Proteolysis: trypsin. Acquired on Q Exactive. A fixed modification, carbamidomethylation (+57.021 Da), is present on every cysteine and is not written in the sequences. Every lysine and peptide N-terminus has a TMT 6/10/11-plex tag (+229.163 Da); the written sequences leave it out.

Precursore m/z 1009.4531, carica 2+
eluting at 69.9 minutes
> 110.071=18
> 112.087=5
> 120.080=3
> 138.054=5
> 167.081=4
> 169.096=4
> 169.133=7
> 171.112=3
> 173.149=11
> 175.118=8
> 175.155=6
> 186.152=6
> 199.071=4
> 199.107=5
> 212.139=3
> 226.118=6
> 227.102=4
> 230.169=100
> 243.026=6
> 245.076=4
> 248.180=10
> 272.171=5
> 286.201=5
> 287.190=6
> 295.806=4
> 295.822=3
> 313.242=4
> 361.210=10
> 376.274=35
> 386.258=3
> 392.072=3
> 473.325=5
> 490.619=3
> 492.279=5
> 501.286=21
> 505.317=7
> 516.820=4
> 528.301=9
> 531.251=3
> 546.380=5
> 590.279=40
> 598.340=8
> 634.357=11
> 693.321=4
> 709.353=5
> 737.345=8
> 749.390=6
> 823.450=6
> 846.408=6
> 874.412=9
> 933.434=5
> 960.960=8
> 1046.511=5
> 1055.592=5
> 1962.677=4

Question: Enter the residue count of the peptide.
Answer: Peptide length = 12 residues.

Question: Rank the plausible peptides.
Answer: {"MNDFHIS[Phospho]DDEEK": "99%"}

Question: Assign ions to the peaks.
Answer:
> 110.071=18 [Imm-H]
> 112.087=5 [none]
> 120.080=3 [Imm-F]
> 138.054=5 [none]
> 167.081=4 [none]
> 169.096=4 [none]
> 169.133=7 [none]
> 171.112=3 [none]
> 173.149=11 [none]
> 175.118=8 [none]
> 175.155=6 [none]
> 186.152=6 [none]
> 199.071=4 [none]
> 199.107=5 [none]
> 212.139=3 [none]
> 226.118=6 [none]
> 227.102=4 [none]
> 230.169=100 [tag ion]
> 243.026=6 [none]
> 245.076=4 [none]
> 248.180=10 [none]
> 272.171=5 [none]
> 286.201=5 [none]
> 287.190=6 [none]
> 295.806=4 [none]
> 295.822=3 [none]
> 313.242=4 [none]
> 361.210=10 [b_1]
> 376.274=35 [y_1]
> 386.258=3 [none]
> 392.072=3 [none]
> 473.325=5 [none]
> 490.619=3 [none]
> 492.279=5 [none]
> 501.286=21 [none]
> 505.317=7 [y_2]
> 516.820=4 [none]
> 528.301=9 [none]
> 531.251=3 [none]
> 546.380=5 [none]
> 590.279=40 [b_3]
> 598.340=8 [none]
> 634.357=11 [y_3]
> 693.321=4 [none]
> 709.353=5 [a_4]
> 737.345=8 [b_4]
> 749.390=6 [y_4]
> 823.450=6 [none]
> 846.408=6 [y_5-H2O]
> 874.412=9 [b_5]
> 933.434=5 [y_6-H3PO4]
> 960.960=8 [none]
> 1046.511=5 [y_7-H3PO4]
> 1055.592=5 [none]
> 1962.677=4 [none]

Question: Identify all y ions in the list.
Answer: y1, y2, y3 and y4.